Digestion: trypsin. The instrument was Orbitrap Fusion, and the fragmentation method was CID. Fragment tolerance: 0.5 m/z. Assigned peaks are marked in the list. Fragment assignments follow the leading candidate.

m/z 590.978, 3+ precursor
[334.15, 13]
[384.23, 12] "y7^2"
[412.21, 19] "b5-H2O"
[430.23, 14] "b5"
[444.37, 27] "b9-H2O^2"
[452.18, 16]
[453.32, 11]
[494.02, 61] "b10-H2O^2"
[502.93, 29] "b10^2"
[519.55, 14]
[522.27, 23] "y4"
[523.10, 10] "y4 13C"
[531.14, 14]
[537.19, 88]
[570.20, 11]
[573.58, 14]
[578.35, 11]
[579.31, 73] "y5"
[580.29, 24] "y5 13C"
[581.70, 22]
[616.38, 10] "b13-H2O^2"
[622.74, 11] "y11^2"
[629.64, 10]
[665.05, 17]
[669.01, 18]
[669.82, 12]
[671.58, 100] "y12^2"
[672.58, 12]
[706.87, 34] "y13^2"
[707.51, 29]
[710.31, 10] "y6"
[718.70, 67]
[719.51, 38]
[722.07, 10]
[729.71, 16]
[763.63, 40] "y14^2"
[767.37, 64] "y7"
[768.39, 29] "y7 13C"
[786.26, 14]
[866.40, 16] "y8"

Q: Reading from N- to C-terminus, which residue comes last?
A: Arginine, symbol R.

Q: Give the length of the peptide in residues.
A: Its length is 17 residues.

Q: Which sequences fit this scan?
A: SGTLAPHQIVGMGEAFR (very high)

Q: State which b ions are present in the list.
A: b5 and b10.

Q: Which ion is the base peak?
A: The ion y12^2 accounts for m/z 671.58: the last 12 residues (PHQIVGMGEAFR), charge 2+.

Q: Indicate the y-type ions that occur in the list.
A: y4, y5, y6, y7, y8, y11, y12, y13 and y14.